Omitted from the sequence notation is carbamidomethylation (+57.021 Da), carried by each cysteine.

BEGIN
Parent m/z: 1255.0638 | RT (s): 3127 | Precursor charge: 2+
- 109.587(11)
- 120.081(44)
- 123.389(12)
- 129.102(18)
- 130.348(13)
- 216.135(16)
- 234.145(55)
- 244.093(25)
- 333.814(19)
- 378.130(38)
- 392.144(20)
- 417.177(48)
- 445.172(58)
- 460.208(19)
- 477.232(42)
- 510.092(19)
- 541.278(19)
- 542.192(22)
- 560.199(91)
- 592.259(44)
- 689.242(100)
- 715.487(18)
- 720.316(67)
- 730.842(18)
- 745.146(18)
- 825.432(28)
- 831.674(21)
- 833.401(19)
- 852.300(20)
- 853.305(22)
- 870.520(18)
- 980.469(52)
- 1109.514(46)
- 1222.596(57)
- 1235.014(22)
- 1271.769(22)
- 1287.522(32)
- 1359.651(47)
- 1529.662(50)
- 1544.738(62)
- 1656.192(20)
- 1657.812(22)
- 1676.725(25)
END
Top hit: (pyro)-QADFDEYIGQHIEFIQDNESK (99%)
Modifications: cyclisation to pyroglutamate on the N-terminus; Chemical formula: C111H157N27O40; Theoretical neutral mass: 2508.1081 Da; Precursor error: +2.0 ppm; Share of listed intensity explained: 81%; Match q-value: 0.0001; Neutral mass: 2508.113 Da
Interpreted peaks:
b6: 689.24
b5: 560.20
y6: 720.32
y13: 1544.74
b4: 445.17
y10: 1222.60
y2: 234.15
y8: 980.47
b13: 1529.66
a4: 417.18
y11: 1359.65
y9: 1109.51
imm F: 120.08
y5: 592.26
y4: 477.23
int(DFD): 378.13
b11: 1287.52
int(QD): 244.09
b14: 1676.73
y14: 1657.81
b7 13C: 853.31
b5-H2O: 542.19
b7: 852.30
int(FDE): 392.14
y7: 833.40
y4-NH3: 460.21
y1-H2O: 129.10
y2-H2O: 216.14

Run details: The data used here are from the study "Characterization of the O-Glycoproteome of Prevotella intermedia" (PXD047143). In terms of species, the sample is from Prevotella intermedia ATCC 25611 = DSM 20706. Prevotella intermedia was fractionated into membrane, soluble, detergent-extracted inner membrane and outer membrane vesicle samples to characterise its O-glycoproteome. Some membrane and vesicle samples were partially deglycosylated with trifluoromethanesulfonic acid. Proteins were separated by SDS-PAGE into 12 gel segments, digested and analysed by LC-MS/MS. The proteins were cleaved with trypsin. The measurements were made on Orbitrap Fusion Lumos.